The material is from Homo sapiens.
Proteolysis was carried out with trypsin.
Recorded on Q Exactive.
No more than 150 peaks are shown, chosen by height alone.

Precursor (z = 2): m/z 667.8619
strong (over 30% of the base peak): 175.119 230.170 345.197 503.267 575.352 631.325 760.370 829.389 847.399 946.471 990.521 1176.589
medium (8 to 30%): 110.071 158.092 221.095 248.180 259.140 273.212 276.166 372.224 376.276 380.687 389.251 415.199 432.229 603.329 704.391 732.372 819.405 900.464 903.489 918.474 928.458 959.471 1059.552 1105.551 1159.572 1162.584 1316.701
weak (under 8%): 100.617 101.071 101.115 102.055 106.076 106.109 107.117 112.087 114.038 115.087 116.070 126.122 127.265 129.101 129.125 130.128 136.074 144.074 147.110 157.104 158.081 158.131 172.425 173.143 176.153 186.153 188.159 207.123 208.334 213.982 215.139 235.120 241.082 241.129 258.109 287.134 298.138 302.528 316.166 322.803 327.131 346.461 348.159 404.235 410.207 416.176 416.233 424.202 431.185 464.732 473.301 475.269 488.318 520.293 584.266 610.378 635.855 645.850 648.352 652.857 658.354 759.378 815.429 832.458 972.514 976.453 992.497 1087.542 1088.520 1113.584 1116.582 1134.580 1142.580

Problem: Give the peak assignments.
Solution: 101.071 (immonium Q) | 102.055 (immonium E) | 112.087 (immonium R-NH3) | 126.122 (tag reporter) | 129.125 (tag reporter) | 130.128 (tag reporter) | 158.092 (y1-NH3) | 175.119 (y1) | 215.139 (internal-IT) | 230.170 (intact tag) | 258.109 (internal-QE) | 259.140 (y2-NH3) | 276.166 (y2) | 287.134 (internal-SAQ) | 345.197 (b1) | 372.224 (y3-NH3) | 389.251 (y3) | 404.235 (a2) | 416.176 (internal-SAQE) | 432.229 (b2) | 475.269 (a3) | 488.318 (y4) | 503.267 (b3) | 575.352 (y5) | 603.329 (a4) | 631.325 (b4) | 704.391 (y6) | 732.372 (a5) | 760.370 (b5) | 815.429 (y7-NH3) | 819.405 (a6) | 829.389 (b6-H2O) | 832.458 (y7) | 847.399 (b6) | 903.489 (y8) | 918.474 (a7) | 928.458 (b7-H2O) | 946.471 (b7) | 972.514 (y9-H2O) | 990.521 (y9) | 1059.552 (b8) | 1142.580 (b9-H2O)

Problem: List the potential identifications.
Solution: [TMT6plex]-DSAQESVITR - very high

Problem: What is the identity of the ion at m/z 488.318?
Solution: The peak at m/z 488.318 is assigned to y4, which represents the last 4 residues (VITR), charge 1+.